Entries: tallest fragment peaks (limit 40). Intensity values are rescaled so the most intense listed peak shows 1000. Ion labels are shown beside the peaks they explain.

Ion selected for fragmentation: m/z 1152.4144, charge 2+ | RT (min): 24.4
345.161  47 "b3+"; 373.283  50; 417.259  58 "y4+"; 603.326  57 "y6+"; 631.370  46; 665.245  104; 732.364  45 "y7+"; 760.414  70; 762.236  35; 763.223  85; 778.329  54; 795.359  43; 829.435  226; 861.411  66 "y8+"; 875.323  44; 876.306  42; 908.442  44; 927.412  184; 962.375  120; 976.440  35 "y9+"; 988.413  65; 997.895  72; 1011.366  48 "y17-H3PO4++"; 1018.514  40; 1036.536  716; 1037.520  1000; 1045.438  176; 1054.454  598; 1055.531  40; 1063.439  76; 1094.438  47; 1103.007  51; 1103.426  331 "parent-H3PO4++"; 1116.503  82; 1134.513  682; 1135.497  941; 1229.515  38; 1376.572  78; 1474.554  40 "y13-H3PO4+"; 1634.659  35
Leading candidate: IAC(+57.02)EEEFS(+79.97)DS(+79.97)DEEGEGGRK (prob. 0.90)
PTMs: carbamidomethylation on C3, phosphorylation on S8 and phosphorylation on S10
Mass error: +7.3 ppm
Cleavages seen: 6 of 18
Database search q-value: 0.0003
Source protein: Histone deacetylase 1 (Hdac1, O09106)
Residues the ladder does not order: I1-C3, E4-S10, G14-E15, G16-K19

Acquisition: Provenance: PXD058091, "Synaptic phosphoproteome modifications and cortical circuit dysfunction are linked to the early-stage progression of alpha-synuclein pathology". organism=Mus musculus. Conditions of this sample: strain: C57; material: sensorimotor cortex homogenate; treatment: alpha-synuclein preformed fibrils; time: 3 months post-injection; extract: phosphopeptide enrichment (PolyMAC). Digestion of the proteins employed trypsin. These are HCD spectra acquired on Orbitrap Fusion Lumos.